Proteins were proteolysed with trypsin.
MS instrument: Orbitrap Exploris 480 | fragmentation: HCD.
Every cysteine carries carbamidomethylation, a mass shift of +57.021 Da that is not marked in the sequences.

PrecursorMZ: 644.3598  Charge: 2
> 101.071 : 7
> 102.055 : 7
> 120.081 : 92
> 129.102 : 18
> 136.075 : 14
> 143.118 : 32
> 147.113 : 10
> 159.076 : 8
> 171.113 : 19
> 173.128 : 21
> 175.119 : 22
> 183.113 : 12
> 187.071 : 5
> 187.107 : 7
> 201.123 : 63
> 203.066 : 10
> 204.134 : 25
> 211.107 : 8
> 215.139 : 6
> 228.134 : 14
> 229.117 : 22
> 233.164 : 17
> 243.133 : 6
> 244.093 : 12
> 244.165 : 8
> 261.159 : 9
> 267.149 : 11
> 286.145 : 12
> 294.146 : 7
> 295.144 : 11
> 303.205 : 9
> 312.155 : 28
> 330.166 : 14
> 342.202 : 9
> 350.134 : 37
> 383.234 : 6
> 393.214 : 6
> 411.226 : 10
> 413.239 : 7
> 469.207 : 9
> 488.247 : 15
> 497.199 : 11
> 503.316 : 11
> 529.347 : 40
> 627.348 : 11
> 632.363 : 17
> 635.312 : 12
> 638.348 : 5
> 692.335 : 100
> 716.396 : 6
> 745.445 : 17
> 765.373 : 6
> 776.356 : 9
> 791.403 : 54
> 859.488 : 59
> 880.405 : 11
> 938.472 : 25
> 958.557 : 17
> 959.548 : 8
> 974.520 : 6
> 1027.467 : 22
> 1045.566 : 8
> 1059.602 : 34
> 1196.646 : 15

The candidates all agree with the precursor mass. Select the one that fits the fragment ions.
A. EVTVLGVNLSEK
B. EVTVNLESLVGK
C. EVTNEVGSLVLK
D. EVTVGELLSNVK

Answer: B
In terms of matched b and y ions, the counts are 6 for A, 11 for B, 5 for C and 6 for D.

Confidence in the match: 99%
Peak labels:
a1: 102.06
y1-H2O: 129.10
y1: 147.11
y2-NH3: 187.11
a2: 201.12
y2: 204.13
b2-H2O: 211.11
b2: 229.12
y3: 303.21
b3-H2O: 312.16
b3: 330.17
b4-H2O: 411.23
y5: 503.32
y6: 632.36
b6-H2O: 638.35
y7: 745.45
y8: 859.49
y9: 958.56
y10: 1059.60
Likely co-fragmented peptide: SDFFVGFSPER (2+, m/z 644.30): y1 175.12, b2 203.07, b3 350.13, y4 488.25, b4 497.20, y5 635.31, y6 692.34, y7 791.40, y8 938.47